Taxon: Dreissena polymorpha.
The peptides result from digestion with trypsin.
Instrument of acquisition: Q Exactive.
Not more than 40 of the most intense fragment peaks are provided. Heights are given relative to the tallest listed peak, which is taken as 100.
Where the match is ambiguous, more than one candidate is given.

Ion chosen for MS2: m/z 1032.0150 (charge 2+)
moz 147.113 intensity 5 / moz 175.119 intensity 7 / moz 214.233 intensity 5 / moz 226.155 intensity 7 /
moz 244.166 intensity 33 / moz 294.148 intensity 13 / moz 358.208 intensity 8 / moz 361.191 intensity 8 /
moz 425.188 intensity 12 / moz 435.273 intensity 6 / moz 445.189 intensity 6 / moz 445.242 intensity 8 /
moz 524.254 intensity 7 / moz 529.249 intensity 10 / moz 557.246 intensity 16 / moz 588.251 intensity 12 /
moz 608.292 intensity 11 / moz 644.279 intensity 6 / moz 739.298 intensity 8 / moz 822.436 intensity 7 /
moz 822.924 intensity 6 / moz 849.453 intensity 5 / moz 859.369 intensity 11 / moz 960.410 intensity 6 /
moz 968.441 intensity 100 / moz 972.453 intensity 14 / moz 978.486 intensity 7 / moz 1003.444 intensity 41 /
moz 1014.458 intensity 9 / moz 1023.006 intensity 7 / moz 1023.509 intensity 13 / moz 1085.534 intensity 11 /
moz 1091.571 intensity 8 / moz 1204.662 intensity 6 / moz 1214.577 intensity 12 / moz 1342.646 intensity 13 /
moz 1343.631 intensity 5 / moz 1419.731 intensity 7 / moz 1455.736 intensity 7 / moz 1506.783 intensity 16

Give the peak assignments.
y1+ (147.113), y2+ (244.166), y3+ (358.208), y4+ (445.242), y7+ (849.453), y8+ (978.486), y9+ (1091.571), y10+ (1204.662), y12+ (1419.731), y13+ (1506.783), y14++ (822.436), b6+ (557.246), b7+ (644.279), b9+ (859.369), b10+ (972.453), b11+ (1085.534), b12+ (1214.577), b13+ (1342.646), b14+ (1455.736), y2-H2O+ (226.155), a6+ (529.249), precursor-H2O++ (1023.006), precursor-NH3++ (1023.509)

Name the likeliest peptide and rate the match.
AGAGYHSSQILEQIYSNPK
Confidence in the match: 99%
Other contenders: none in contention

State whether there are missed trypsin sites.
None were missed.

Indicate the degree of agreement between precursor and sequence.
Calculated m/z: 1032.0133; error: +1.7 ppm.

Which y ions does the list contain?
y1, y2, y3, y4, y7, y8, y9, y10, y12, y13 and y14.